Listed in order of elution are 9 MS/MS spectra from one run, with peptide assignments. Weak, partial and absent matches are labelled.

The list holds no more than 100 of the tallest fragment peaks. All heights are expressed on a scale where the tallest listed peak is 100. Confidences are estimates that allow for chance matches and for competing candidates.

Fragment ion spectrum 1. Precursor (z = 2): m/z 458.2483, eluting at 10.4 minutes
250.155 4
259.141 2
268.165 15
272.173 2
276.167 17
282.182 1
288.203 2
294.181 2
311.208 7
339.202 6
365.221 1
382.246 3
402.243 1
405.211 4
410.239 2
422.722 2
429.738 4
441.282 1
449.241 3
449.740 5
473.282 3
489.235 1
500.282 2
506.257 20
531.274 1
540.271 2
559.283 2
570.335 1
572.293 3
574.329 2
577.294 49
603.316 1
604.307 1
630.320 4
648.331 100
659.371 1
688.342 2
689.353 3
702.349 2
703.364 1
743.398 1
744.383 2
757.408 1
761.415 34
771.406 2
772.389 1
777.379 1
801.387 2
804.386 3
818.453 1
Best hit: GPIAATETR [confident]
Monoisotopic mass: 914.4821 Da; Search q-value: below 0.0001
Matched peaks: 250.155 -> b3-H2O+, 259.141 -> y2-NH3+, 268.165 -> b3+, 276.167 -> y2+, 282.182 -> int(PIA), 311.208 -> a4+, 339.202 -> b4+, 382.246 -> a5+, 405.211 -> y3+, 410.239 -> b5+, 429.738 -> y8++, 449.241 -> prec-H2O++, 489.235 -> y4-NH3+, 506.257 -> y4+, 559.283 -> y5-H2O+, 577.294 -> y5+, 630.320 -> y6-H2O+, 648.331 -> y6+, 743.398 -> y7-H2O+, 744.383 -> y7-NH3+, 761.415 -> y7+

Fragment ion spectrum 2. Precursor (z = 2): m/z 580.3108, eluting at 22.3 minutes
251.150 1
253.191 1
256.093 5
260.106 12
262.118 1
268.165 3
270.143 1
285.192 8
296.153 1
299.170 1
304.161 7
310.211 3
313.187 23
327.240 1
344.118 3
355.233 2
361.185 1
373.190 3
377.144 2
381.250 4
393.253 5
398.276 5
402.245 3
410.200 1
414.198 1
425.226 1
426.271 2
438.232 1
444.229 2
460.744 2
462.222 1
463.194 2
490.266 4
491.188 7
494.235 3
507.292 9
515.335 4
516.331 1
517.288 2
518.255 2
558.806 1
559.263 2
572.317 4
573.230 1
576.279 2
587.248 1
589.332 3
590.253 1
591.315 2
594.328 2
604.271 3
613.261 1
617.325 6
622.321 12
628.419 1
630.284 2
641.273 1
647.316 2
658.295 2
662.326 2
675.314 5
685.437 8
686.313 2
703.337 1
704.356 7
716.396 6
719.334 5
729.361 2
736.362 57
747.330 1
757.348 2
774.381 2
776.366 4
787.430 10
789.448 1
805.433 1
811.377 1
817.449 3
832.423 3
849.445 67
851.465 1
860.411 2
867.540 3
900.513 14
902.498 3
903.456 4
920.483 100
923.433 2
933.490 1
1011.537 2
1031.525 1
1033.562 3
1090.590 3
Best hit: MQLAVVVDER [probable]
Monoisotopic mass: 1158.6067 Da; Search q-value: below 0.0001
Matched peaks: 260.106 -> b2+, 304.161 -> y2+, 373.190 -> b3+, 444.229 -> b4+, 518.255 -> y4+, 617.325 -> y5+, 716.396 -> y6+, 787.430 -> y7+, 900.513 -> y8+, 1011.537 -> y9-NH3+

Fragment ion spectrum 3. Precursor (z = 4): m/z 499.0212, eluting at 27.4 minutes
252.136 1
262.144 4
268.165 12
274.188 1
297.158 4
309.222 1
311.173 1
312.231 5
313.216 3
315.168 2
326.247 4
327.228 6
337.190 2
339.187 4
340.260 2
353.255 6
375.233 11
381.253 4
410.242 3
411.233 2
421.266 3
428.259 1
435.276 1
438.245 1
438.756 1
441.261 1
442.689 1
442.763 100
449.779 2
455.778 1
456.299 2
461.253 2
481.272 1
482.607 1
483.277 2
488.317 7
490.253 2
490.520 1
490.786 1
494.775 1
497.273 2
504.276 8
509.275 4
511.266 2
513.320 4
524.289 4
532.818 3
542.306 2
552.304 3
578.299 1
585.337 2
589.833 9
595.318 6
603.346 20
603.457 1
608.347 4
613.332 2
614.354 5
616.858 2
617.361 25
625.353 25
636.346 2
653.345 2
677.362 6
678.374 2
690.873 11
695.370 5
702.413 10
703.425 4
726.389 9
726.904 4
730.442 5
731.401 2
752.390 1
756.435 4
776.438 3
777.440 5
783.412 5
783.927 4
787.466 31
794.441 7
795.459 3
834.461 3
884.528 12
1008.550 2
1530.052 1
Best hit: QSVLNAMANVRPSHLLDK [confident]
Monoisotopic mass: 1992.0575 Da; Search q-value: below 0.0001
Matched peaks: 262.144 -> y2+, 297.158 -> b3-H2O+, 315.168 -> b3+, 410.242 -> b4-H2O+, 483.277 -> y8++, 488.317 -> y4+, 494.775 -> prec-NH3++++, 524.289 -> b5-H2O+, 532.818 -> y9++, 585.337 -> a6+, 589.833 -> y10++, 595.318 -> b6-H2O+, 608.347 -> y5-NH3+, 613.332 -> b6+, 625.353 -> y11++, 690.873 -> y12++, 695.370 -> y6-NH3+, 726.389 -> y13++, 783.412 -> y14++

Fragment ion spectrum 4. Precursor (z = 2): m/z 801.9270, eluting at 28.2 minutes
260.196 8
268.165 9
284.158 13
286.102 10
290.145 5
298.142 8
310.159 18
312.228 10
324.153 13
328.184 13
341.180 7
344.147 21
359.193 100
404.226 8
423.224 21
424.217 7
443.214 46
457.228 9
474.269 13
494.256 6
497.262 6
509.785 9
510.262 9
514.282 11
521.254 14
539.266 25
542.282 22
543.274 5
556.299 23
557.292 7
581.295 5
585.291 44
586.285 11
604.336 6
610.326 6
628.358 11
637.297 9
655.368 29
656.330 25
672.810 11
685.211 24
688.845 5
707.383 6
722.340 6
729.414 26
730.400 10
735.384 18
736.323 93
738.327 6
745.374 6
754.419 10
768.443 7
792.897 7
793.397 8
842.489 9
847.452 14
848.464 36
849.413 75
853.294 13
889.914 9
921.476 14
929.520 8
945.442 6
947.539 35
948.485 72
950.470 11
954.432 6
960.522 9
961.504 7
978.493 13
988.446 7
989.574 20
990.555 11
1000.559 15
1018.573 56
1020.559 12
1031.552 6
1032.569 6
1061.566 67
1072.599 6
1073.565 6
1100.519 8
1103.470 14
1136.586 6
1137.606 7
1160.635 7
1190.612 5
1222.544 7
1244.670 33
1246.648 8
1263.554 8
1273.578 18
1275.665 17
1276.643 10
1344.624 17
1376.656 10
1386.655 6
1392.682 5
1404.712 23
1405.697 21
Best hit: VVEDVLVLPYGEDR [probable]
Monoisotopic mass: 1601.8301 Da; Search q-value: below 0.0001
Matched peaks: 290.145 -> y2+, 312.228 -> int(VLV), 328.184 -> b3+, 344.147 -> int(VED), 443.214 -> b4+, 457.228 -> int(EDVL), 542.282 -> b5+, 655.368 -> b6+, 736.323 -> y6+, 793.397 -> prec-NH3++, 849.413 -> y7+, 948.485 -> y8+, 1061.566 -> y9+, 1160.635 -> y10+, 1275.665 -> y11+, 1404.712 -> y12+

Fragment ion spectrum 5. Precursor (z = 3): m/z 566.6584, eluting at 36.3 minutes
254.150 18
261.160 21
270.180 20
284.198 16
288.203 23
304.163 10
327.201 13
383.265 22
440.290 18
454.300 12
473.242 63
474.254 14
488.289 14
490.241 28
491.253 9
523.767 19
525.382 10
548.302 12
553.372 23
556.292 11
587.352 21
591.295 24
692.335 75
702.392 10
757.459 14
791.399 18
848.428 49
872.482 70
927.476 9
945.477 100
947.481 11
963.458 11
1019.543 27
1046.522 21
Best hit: VGILGLVTPGVTTWER [confident]
Monoisotopic mass: 1696.9512 Da; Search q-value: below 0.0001
Matched peaks: 254.150 -> int(PGV), 270.180 -> b3+, 284.198 -> int(GIL), 304.163 -> y2+, 383.265 -> b4+, 440.290 -> b5+, 473.242 -> y8++, 490.241 -> y3+, 523.767 -> y9++, 553.372 -> b6+, 591.295 -> y4+, 692.335 -> y5+, 791.399 -> y6+, 848.428 -> y7+, 927.476 -> y8-H2O+, 945.477 -> y8+, 1046.522 -> y9+

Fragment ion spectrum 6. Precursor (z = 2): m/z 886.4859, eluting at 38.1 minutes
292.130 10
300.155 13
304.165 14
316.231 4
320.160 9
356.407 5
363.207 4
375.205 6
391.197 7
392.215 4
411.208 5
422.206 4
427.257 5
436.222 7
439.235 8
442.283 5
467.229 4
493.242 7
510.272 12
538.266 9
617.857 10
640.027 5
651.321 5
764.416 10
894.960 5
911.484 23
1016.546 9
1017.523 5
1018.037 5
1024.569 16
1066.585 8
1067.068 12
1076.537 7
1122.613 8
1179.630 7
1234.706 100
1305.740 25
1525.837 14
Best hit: FVGYAPILFTSALTGSK [confident]
Monoisotopic mass: 1770.9556 Da; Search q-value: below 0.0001
Matched peaks: 292.130 -> int(GYA), 304.165 -> b3+, 320.160 -> int(VGY), 391.197 -> int(VGYA), 392.215 -> y4+, 439.235 -> a4+, 467.229 -> b4+, 510.272 -> a5+, 538.266 -> b5+, 617.857 -> y12++, 764.416 -> y8+, 911.484 -> y9+, 1024.569 -> y10+, 1234.706 -> y12+, 1305.740 -> y13+, 1525.837 -> y15+

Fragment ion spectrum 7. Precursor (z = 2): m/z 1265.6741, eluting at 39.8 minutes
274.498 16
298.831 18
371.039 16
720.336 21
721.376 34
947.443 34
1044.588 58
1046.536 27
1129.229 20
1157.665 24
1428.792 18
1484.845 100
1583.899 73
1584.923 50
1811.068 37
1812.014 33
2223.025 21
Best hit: GSM[Oxidation]SEIVNIVGGGGVLPLITSEVASK [possible]
Matched peaks: 720.336 -> b7+, 721.376 -> y7+, 947.443 -> b9+, 1044.588 -> y10+, 1046.536 -> b10+, 1157.665 -> y11+, 1484.845 -> y16+, 1583.899 -> y17+

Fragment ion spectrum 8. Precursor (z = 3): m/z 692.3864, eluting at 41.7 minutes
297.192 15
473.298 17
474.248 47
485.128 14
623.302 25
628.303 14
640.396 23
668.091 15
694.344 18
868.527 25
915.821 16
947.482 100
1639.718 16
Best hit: LVLTNVIDFLPGVAPYESK [probable]
Monoisotopic mass: 2074.1350 Da; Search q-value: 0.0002
Matched peaks: 474.248 -> y9++, 623.302 -> y5+, 640.396 -> b6+, 694.344 -> y6+, 868.527 -> b8+, 947.482 -> y9+

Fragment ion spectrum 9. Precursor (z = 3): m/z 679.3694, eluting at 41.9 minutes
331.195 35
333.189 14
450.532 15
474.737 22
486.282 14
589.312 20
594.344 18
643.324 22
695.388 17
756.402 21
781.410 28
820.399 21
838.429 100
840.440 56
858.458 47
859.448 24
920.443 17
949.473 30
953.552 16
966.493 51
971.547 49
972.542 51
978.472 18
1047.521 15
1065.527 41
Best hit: VMHLLTYLVQGSSYLSPK [probable]
Monoisotopic mass: 2035.0812 Da; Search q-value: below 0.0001
Matched peaks: 331.195 -> y3+, 474.737 -> y9-H2O++, 486.282 -> b8++, 594.344 -> b5+, 695.388 -> b6+, 781.410 -> y7+, 838.429 -> y8+, 840.440 -> b7-H2O+, 858.458 -> b7+, 949.473 -> y9-NH3+, 966.493 -> y9+, 971.547 -> b8+, 972.542 -> b8+ iso1
Probably co-isolated: INTQWLLTSGTTEANAWK (3+, m/z 678.68): 589.312 -> y5+, 643.324 -> b5+, 756.402 -> b6+, 920.443 -> y8+

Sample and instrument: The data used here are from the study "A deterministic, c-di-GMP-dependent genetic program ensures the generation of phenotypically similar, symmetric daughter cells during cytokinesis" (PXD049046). Sample: Myxococcus xanthus. Conditions of this sample: material: cells; treatment: biotin 100 µM and cephalexin 35 µg/ml; time: 4 h; medium: 1% CTT liquid medium; extract: streptavidin enrichment of biotinylated proteins, on-bead tryptic digest. Proteins were proteolysed with trypsin. Data were collected with HCD fragmentation on Orbitrap Exploris 480.